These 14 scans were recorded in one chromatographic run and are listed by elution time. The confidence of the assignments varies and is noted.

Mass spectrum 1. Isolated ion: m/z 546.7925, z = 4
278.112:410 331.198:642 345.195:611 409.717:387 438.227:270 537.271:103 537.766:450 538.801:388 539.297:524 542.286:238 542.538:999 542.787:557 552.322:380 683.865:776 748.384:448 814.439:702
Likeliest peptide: NLRPAHEGAATGERPARQPR - 60%
Ion assignments: b6(2+) (345.195); b7(2+) (409.717); b8(2+) (438.227); y4-NH3 (539.297); prec-H2O(4+) (542.286); prec-NH3(4+) (542.538); prec-NH3(4+) 13C (542.787); b5 (552.322); y13(2+) (683.865); y14(2+) (748.384)

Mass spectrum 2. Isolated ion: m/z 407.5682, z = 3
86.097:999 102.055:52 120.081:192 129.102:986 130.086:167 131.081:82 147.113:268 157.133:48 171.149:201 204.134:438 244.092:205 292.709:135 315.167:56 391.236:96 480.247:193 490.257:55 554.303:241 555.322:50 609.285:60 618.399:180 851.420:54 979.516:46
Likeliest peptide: LKKELEFEGK - 99%
Elemental formula: C56H93N13O17
Theoretical neutral mass: 1219.6812 Da
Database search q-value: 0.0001
Order taken from the database: E4-L5, F7-E8
Ion assignments: imm. L/I (86.097); imm. E (102.055); imm. F (120.081); y1-H2O (129.102); y1-NH3 (130.086); y1 (147.113); y2 (204.134); y3-H2O (315.167); y4 (480.247); y8(2+) (490.257); y9(2+) (554.303); y5 (609.285); y7 (851.420); y8 (979.516)

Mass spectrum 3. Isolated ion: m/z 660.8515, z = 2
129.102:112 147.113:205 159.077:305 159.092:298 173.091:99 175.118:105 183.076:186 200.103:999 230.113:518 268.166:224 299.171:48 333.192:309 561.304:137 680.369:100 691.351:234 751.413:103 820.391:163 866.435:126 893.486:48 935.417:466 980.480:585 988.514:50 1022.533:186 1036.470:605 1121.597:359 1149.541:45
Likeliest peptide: AQVEKDGFIWK - 99%
Elemental formula: C62H93N15O17
Theoretical neutral mass: 1319.6874 Da
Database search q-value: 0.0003
Order taken from the database: A1-Q2, K5-I9
Ion assignments: y1-H2O (129.102); y1 (147.113); imm. W (159.092); b2-NH3 (183.076); b2 (200.103); b3 (299.171); y2 (333.192); y9(2+) (561.304); y7 (893.486); b9 (988.514); y8 (1022.533); y9 (1121.597)
Likely also present: ATLTDESTAWAR (2+, m/z 661.32): b2 (173.091); y1 (175.118); y6 (691.351); y7 (820.391); y8 (935.417); y9 (1036.470)

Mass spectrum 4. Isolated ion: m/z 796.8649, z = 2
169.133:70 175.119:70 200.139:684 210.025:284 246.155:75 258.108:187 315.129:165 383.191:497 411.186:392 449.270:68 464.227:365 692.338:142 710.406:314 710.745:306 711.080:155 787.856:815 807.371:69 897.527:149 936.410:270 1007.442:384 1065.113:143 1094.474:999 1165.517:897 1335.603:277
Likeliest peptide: QEGLASAEDIDTGMR - 99%
Elemental formula: C63H105N19O27S
Theoretical neutral mass: 1591.7148 Da
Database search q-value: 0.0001
Order taken from the database: Q1-E2, I10-D11, T12-M14
Ion assignments: y1 (175.119); b2 (258.108); b3 (315.129); b4-NH3 (411.186); y4 (464.227); y6 (692.338); prec-H2O(2+) (787.856); y7 (807.371); y8 (936.410); y9 (1007.442); y10 (1094.474); y11 (1165.517); y13 (1335.603)

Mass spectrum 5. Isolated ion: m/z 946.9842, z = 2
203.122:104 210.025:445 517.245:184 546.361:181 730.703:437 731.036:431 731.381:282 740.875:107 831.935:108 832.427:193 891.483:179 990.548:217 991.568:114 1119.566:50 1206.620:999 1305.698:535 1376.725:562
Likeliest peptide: VMTNAAVSEVTEDGLKTK - 90%
Elemental formula: C79H137N21O30S
Theoretical neutral mass: 1891.9561 Da
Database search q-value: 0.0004
Order taken from the database: V1-M2, T3-A5, S8-E9, T11-D13, G14-K18
Ion assignments: a2 (203.122); b5 (517.245); y5 (546.361); y16(2+) (831.935); y8 (891.483); y9 (990.548); y11 (1206.620); y12 (1305.698); y13 (1376.725)

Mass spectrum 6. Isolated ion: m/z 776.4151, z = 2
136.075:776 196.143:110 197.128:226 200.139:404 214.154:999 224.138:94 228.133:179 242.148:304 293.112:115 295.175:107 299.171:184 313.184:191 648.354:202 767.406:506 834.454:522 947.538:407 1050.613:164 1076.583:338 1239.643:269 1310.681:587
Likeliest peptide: QIAYELSVSEATIK - 90%
Elemental formula: C69H114N16O24
Theoretical neutral mass: 1550.8192 Da
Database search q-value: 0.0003
Order taken from the database: Q1-I2, S7-V8, S9-K14
Ion assignments: imm. Y (136.075); a2 (214.154); b2-H2O (224.138); b2 (242.148); int. YE (293.112); b3-H2O (295.175); b3 (313.184); y6 (648.354); prec-H2O(2+) (767.406); y8 (834.454); y9 (947.538); y10 (1076.583); y11 (1239.643); y12 (1310.681)

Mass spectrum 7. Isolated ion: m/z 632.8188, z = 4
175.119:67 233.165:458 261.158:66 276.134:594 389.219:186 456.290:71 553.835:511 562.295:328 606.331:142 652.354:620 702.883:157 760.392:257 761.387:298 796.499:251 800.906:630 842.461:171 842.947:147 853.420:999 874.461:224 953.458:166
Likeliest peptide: IFQFSSIGEDTPDLKYKGEPTR - 90%
Elemental formula: C114H174N28O37
Theoretical neutral mass: 2527.2595 Da
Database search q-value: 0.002
Order taken from the database: I1-F2, F4-I7, G8-E9, P12-T21
Ion assignments: y1 (175.119); a2 (233.165); b2 (261.158); int. FQ (276.134); b3 (389.219); y11(2+) (652.354); y12(2+) (702.883); y13(2+) (760.392); y15(2+) (853.420)

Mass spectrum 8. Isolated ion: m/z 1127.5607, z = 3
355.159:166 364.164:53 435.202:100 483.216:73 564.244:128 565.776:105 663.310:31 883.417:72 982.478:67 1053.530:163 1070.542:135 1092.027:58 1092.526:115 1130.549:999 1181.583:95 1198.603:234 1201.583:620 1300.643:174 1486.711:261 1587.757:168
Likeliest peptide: EITVGAQNSAVQPEQGALTGEVAPEQLVEAGC(cam)K - 90%
Elemental formula: C142H234N40O53S
Theoretical neutral mass: 3379.6566 Da
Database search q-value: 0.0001
Order taken from the database: E1-V11, P13-L18, G20-E21, P24-L27, G31-K33
Ion assignments: int. QPE (355.159); y3 (364.164); y4 (435.202); int. QPEQ (483.216); y5 (564.244); y10(2+) (565.776); y6 (663.310); b9-NH3 (883.417); b11-NH3 (1053.530); b11 (1070.542); y21(2+) (1092.027); y21(2+) 13C (1092.526); y10 (1130.549); b12-NH3 (1181.583); b12 (1198.603); y11 (1201.583); y12 (1300.643); y14 (1486.711); y15 (1587.757)

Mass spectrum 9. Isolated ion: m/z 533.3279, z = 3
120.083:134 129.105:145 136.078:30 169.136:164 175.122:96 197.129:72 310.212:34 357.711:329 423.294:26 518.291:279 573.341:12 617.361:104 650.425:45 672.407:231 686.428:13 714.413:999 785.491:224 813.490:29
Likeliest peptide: YKAPLVLVPVTLER - 99%
Elemental formula: C76H128N18O19
Theoretical neutral mass: 1596.9603 Da
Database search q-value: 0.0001
Order taken from the database: Y1-L5, T11-R14
Ion assignments: imm. Y (136.078); int. VP (197.129); int. PLV (310.212); y6(2+) (357.711); int. PLVL (423.294); y4 (518.291); b5 (573.341); y5 (617.361); b6 (672.407); y6 (714.413); b7 (785.491)

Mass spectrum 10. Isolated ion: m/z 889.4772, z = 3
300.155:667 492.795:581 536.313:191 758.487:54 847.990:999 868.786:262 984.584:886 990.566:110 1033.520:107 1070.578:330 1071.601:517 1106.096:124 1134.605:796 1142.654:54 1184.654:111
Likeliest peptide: GLEVGAC(cam)GLDPKVDLASPEAASILKR - 90%
Elemental formula: C115H196N32O38S
Theoretical neutral mass: 2665.4109 Da
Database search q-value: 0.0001
Order taken from the database: G1-E3, G8-D10, P11-L15, P18-E19, A20-R26
Ion assignments: b3 (300.155); y9(2+) (492.795); y10(2+) (536.313); y7 (758.487); y16(2+) (847.990); y9 (984.584); y19(2+) (990.566); y20(2+) (1070.578); y21(2+) (1106.096); y22(2+) (1134.605); y11 (1142.654)

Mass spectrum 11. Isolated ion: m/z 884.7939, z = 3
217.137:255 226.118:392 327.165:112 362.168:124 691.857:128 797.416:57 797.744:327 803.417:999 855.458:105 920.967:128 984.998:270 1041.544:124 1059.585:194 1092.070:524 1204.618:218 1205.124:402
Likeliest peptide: MLPQTLQMIVDGEHPKGDVFAVAR - 90%
Elemental formula: C117H190N32O34S2
Theoretical neutral mass: 2651.3564 Da
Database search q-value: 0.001
Order taken from the database: M1-L2, P3-Q4, I9-D11, G12-H14, P15-R24
Ion assignments: a2 (217.137); int. PQ (226.118); int. PQT (327.165); int. DVF (362.168); y13(2+) (691.857); y22(3+) (803.417); y16(2+) (855.458); y17(2+) (920.967); y18(2+) (984.998); y19(2+) (1041.544); y10 (1059.585); y20(2+) (1092.070); y22(2+) (1204.618); y22(2+) 13C (1205.124)

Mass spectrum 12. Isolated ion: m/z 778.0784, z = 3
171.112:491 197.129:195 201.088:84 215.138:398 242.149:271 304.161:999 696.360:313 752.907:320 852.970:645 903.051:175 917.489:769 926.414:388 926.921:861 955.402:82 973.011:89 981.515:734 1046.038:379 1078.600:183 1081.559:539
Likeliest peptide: GLAEQESLILIAGRYEGIDER - 90%
Elemental formula: C101H166N28O35
Theoretical neutral mass: 2331.2070 Da
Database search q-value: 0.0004
Order taken from the database: G1-L2, S7-L8, L10-D19, E20-R21
Ion assignments: b2 (171.112); int. AE (201.088); b3 (242.149); y2 (304.161); y12(2+) (696.360); y13(2+) (752.907); y15(2+) (852.970); y16(2+) (917.489); y17-NH3(2+) (973.011); y17(2+) (981.515); y18(2+) (1046.038); y19(2+) (1081.559)

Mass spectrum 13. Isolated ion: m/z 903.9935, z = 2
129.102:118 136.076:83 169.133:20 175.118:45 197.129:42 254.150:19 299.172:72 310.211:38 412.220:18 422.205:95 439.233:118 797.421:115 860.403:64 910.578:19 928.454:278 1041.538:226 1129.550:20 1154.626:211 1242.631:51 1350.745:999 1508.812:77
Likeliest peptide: LGQGTPVLIMTSYASLR - 90%
Elemental formula: C80H135N21O24S
Theoretical neutral mass: 1805.9710 Da
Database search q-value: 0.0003
Order taken from the database: L1-Q3, G4-T5, P6-V7, T11-L16
Ion assignments: imm. Y (136.076); int. PV-CO (169.133); y1 (175.118); int. PV (197.129); b3 (299.172); int. PVL (310.211); b5-H2O (439.233); y7 (797.421); y8 (928.454); y9 (1041.538); y10 (1154.626); y12 (1350.745); y14 (1508.812)

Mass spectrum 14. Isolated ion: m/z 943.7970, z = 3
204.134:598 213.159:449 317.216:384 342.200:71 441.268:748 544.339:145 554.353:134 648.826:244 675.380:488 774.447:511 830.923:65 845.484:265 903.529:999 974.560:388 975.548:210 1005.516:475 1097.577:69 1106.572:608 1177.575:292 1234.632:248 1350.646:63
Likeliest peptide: VIIDIGYNSSDVGFDGATC(cam)AVMNIIGK - 99%
Elemental formula: C123H197N31O41S2
Theoretical neutral mass: 2828.3725 Da
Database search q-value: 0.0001
Order taken from the database: V1-I2, I3-D4, G6-Y7, N8-D11, V12-D15, G16-A17, A20-V21, N23-I24, G26-K27
Ion assignments: y2 (204.134); b2 (213.159); y3 (317.216); int. IID (342.200); b4 (441.268); y5 (544.339); b5 (554.353); y6 (675.380); b7 (774.447); y8 (845.484); y9 (1005.516); y10 (1106.572); b11 (1177.575); y12 (1234.632)

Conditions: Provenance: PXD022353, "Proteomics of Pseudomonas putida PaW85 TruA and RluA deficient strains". Material from Pseudomonas putida KT2440 was analysed. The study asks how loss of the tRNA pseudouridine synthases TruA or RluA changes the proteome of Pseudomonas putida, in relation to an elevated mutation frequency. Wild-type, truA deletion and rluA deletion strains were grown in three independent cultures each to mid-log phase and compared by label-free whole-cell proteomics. Conditions of this sample: strain: PaW85 (KT2440 isogenic); material: whole cells; genotype: truA deletion; medium: M9 glucose + casamino acids; time: mid-log phase. Digestion: trypsin. Acquired on LTQ Orbitrap XL.